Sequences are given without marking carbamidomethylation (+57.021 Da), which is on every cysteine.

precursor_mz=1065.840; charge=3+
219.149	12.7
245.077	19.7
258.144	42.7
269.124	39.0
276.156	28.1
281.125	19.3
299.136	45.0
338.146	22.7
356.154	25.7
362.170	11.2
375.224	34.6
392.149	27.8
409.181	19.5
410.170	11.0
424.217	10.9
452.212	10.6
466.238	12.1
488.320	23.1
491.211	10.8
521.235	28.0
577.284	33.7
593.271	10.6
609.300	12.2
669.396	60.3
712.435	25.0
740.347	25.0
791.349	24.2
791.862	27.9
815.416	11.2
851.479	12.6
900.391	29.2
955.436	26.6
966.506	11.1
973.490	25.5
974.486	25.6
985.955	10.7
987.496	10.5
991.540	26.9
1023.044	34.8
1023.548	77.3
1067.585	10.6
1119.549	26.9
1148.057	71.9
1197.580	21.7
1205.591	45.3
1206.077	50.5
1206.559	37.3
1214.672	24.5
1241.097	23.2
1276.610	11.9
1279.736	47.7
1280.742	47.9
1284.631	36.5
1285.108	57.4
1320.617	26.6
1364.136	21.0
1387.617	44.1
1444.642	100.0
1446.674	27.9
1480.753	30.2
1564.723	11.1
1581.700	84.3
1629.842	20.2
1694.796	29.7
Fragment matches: [(258.144, "y2-H2O"), (269.124, "internal-GPN"), (276.156, "y2"), (281.125, "internal-PNS-H2O"), (299.136, "internal-PNS"), (356.154, "internal-GPNS"), (362.170, "y6-NH3++"), (375.224, "y3"), (452.212, "b5-NH3"), (577.284, "y5"), (740.347, "y6"), (791.349, "y13++"), (900.391, "y7"), (985.955, "y16++"), (1119.549, "y19++"), (1148.057, "y20++"), (1364.136, "y24++"), (1387.617, "y11"), (1444.642, "y12"), (1581.700, "y13"), (1694.796, "y14")]
Interpretation: LGPNSCSANGPGLYLIHGPNLYCYSDVEK
Reliability: 90%
Chemical formula: C140H211N37O45S2; Intensity explained: 40%; From protein: Hemopexin (HPX, P02790); Taxon: Homo sapiens; Precursor neutral mass: 3194.498 Da

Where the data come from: The biological material was derived from Homo sapiens. Recorded for this sample: material: colon mucosa biopsy (sigmoid); clinical group: ulcerative colitis (non-inflamed tissue); method: nanoLC C18, Q Exactive Plus, positive DDA, label-free. Fragmentation type: HCD.